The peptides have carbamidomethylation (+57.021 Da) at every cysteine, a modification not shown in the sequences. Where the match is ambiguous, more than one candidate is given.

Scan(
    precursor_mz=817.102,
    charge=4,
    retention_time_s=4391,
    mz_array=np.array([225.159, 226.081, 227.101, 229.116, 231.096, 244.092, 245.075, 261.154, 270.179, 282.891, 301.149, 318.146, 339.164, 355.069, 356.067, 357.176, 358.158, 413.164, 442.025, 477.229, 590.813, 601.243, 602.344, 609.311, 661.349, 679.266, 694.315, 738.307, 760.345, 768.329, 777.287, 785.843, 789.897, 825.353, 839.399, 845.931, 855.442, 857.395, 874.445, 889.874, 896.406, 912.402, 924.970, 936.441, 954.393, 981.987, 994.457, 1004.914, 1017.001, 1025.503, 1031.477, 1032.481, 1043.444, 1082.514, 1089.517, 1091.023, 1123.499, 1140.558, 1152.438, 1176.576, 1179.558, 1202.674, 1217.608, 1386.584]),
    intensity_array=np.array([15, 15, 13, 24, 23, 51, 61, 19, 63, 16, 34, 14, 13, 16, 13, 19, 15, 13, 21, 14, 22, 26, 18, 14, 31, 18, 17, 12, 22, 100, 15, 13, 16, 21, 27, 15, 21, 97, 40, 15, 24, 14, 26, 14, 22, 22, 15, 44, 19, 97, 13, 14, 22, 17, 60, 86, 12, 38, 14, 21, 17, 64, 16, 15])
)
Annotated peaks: y2 (261.154) | y4 (477.229) | y7 (760.345) | y8 (857.395) | y9 (994.457) | y10 (1123.499) | y14++ (768.329) | y15++ (825.353) | y16++ (889.874) | y17++ (954.393) | y18++ (1004.914) | b2 (245.075) | b3 (358.158) | b5 (601.243) | int. SNV (301.149) | int. ELN-H2O (339.164) | int. ELN (357.176) | int. PEGE (413.164) | int. PEGEEH (679.266)
Suggested sequence: DELNELDQSNVTEENPEGEEHPPADSENK [confident, 99%]
Molecular formula: C132H201N37O60
Matched intensity: 33%
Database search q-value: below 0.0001
Protein: SERPINE1 mRNA binding protein 1a (SERBP1, A0A671W122)
Position in protein: 216-244
Order taken from the database: D1-E2, N4-E5, L6-V11, P16-E19, P23-D25, S26-E27, N28-K29

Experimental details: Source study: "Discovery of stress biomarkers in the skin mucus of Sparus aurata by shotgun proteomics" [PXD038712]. Sampled organism(s): Sparus aurata. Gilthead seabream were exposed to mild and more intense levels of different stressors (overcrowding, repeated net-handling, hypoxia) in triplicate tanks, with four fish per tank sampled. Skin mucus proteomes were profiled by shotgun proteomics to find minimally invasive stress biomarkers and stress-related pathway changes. Recorded for this sample: material: skin mucus; treatment: hypoxia. Digest: trypsin. Acquisition instrument: Q Exactive.